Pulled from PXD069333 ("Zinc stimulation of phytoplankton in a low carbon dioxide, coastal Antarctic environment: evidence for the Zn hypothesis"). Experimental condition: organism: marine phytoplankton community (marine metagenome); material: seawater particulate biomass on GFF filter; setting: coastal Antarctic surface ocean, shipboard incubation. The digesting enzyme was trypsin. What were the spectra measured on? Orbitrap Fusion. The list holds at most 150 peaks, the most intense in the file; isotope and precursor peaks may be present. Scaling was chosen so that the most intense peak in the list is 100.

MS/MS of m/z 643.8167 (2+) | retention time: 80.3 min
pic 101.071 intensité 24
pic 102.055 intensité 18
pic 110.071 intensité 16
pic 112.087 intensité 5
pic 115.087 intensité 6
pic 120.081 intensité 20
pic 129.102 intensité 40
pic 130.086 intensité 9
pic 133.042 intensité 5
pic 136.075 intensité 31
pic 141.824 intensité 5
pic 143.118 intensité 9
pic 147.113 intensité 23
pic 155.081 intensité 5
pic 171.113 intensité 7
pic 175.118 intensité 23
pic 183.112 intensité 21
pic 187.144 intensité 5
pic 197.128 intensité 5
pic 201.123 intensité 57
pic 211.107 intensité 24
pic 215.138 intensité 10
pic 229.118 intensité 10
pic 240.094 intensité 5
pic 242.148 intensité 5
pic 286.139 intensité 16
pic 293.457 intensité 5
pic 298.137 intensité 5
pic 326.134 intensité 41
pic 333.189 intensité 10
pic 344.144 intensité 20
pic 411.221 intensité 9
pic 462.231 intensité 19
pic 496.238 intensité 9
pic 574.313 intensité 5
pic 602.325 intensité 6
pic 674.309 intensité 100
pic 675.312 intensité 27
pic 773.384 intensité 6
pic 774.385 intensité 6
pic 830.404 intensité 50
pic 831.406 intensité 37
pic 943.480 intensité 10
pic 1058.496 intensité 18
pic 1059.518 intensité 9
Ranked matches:
- EVDIGVPDETGR [near certain]
Mods: none; Formula: C53H87N15O22; Calculated mass: 1285.6150 Da; Precursor error: +3.0 ppm; Explained intensity: 65%; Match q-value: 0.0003; Order not shown by the fragments: E1-V2, P7-D8, T10-G11
Marked peaks: y6 at 674.309; a2 at 201.123; y8 at 830.404; b3-H2O at 326.134; y8 isotope at 831.406; y6 isotope at 675.312; b2-H2O at 211.107; y1 at 175.118; b3 at 344.144; y4 at 462.231; y10 at 1058.496; a1 at 102.055; int. DIG at 286.139; y3 at 333.189; b2 at 229.118; y9 at 943.480; b5-H2O at 496.238; int. IG-CO at 143.118; int. IG at 171.113; y7 at 773.384; int. VP at 197.128; immonium R-NH3 at 112.087